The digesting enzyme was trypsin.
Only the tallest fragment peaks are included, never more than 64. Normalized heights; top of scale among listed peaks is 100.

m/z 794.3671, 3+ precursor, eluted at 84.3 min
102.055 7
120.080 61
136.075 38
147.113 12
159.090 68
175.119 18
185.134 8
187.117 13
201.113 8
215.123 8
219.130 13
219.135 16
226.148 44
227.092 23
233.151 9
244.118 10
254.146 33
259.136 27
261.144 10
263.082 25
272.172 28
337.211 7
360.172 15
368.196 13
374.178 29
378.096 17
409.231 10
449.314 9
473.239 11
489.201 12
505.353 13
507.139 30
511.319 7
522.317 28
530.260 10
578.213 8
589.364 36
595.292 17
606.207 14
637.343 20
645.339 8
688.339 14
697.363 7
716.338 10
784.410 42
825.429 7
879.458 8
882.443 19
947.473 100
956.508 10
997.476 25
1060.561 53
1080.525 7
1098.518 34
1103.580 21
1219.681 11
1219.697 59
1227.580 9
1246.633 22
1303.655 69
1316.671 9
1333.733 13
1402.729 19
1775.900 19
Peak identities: {"175.119": "y1+", "272.172": "y2+", "409.231": "y3+", "522.317": "y4+", "637.343": "y5+", "784.410": "y6+", "947.473": "y7+", "1060.561": "y8+", "1246.633": "y9+", "1303.655": "y10+", "1402.729": "y11+", "1775.900": "y14+", "378.096": "b3+", "507.139": "b4+", "606.207": "b5+", "578.213": "a5+", "473.239": "int VPEF", "530.260": "int PEFVG", "716.338": "int PEFVGW", "102.055": "immonium E", "120.080": "immonium F", "136.075": "immonium Y", "159.090": "immonium W"}
Candidates, best first:
- M(+15.99)DDEVPEFVGWIYFDLHPR [very strong]
PTMs: oxidation on M1; Chemical formula: C111H153N25O32S; Theoretical neutral mass: 2380.0834 Da; Precursor error: -1.7 ppm; Matched intensity: 51%; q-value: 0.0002; Neutral mass: 2380.079 Da